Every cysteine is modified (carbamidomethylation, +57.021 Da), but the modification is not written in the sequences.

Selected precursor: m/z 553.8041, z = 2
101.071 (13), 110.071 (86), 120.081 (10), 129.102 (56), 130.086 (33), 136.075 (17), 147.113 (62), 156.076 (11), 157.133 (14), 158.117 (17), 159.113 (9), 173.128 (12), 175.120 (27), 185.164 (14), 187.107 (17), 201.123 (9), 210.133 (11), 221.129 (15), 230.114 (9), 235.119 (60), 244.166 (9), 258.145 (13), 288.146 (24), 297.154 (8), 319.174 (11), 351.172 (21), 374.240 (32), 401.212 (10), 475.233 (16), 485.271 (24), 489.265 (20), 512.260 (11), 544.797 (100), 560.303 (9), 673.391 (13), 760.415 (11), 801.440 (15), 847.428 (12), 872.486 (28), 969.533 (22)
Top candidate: HPAQLAN(deam)GGLK
Estimated probability: 0.90
Close rivals: n/a
Molecular formula: C48H79N15O15
Calculated monoisotopic mass: 1105.5880 Da
Matched intensity: 66%
Neutral mass: 1105.594 Da
Residues the ladder does not order: G8-L10
Identified fragments:
101.07 Q immonium
110.07 H immonium
129.10 y1-H2O
130.09 y1-NH3
147.11 y1
235.12 b2
288.15 b3-H2O
297.15 internal PAQ
374.24 y4
485.27 y10++
489.27 y5
544.80 precursor-H2O++
560.30 y6
673.39 y7
801.44 y8
872.49 y9
969.53 y10

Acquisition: The sample comes from Homo sapiens. Sample details: extract: multidrug inhibitor bead kinase enrichment; method: 2 m monolithic silica-C18 column, Q Exactive. Enzyme: trypsin. Fragmentation type: HCD.